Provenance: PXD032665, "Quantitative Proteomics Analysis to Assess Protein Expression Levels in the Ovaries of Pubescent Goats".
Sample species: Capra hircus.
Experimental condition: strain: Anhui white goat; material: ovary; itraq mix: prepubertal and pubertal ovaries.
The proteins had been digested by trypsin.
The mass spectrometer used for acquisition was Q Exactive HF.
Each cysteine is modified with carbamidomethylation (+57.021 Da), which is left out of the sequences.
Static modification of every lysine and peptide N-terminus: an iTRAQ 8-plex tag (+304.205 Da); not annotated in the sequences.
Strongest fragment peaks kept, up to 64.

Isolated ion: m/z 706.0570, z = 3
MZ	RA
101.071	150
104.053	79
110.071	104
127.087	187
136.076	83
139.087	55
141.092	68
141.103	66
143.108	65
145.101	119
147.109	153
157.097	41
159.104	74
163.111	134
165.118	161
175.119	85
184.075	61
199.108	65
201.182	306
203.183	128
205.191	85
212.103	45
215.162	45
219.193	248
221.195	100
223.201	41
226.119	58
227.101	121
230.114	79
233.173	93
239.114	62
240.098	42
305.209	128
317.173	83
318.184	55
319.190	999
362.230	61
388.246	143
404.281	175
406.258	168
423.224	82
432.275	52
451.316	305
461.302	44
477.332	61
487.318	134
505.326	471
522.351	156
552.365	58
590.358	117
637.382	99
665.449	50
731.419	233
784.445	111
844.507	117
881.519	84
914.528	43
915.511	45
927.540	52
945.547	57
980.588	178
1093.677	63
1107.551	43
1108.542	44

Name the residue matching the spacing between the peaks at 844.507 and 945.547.
The interval measures 101.040 and matches threonine (T), residue mass 101.048.

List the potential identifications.
- TVPELTQQMFDAK: 0.99

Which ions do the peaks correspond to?
mz,ion
319.190,y3(2+)
505.326,b2
451.316,y1
731.419,b4
406.258,b1
522.351,y2
101.071,imm. Q
487.318,b2-18
305.209,intact tag
844.507,b5
784.445,y4
637.382,y3
104.053,imm. M
477.332,a2
945.547,b6
927.540,b6-18

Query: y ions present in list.
y1, y2, y3 and y4.

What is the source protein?
Tubulin beta chain (TUBB3, A0A452G940), residues 285 to 297 (not unique: other genes encoding it, 6).

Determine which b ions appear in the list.
b1, b2, b4, b5 and b6.